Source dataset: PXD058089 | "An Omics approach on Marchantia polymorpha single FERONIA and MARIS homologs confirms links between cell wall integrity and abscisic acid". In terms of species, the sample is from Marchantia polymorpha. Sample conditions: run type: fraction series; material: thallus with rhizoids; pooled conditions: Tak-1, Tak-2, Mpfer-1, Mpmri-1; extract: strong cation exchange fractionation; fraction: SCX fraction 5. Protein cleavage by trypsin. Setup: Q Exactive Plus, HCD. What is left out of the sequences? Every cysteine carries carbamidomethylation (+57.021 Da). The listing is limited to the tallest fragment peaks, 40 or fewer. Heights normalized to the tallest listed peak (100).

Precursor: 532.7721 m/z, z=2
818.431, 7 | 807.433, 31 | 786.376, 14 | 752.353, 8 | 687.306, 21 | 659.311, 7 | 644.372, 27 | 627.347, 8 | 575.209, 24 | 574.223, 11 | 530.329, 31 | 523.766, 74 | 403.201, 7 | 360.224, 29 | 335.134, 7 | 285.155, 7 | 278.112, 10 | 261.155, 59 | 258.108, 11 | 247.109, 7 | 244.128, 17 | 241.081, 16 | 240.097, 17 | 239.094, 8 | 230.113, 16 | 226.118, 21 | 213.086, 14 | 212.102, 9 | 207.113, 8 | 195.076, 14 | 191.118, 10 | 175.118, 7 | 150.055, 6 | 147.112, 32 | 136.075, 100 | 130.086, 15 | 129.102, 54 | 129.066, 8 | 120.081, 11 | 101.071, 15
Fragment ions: imm. Y at 136.075; prec-H2O++ at 523.766; y2+ at 261.155; y1-H2O+ at 129.102; y1+ at 147.112; y5+ at 530.329; y7+ at 807.433; y3+ at 360.224; y6+ at 644.372; b5-NH3+ at 575.209; b6-H2O+ at 687.306; y2-NH3+ at 244.128; b2-H2O+ at 240.097; b2-NH3+ at 241.081; a2+ at 230.113; a1+ at 101.071; y1-NH3+ at 130.086; b7-H2O+ at 786.376; b5-H2O+ at 574.223; b2+ at 258.108; internal YN at 278.112; y6-NH3+ at 627.347; internal YNG at 335.134; internal NGL at 285.155
Match: QEYNGLVNK
Assignment confidence: 0.99
Competing matches: none
Molecular formula: C46H73N13O16 | Theoretical neutral mass: 1063.5298 Da | Explained intensity: 81% | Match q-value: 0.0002 | Protein's organism: Marchantia polymorpha | Order not fixed by the main ion series: Q1-E2, G5-L6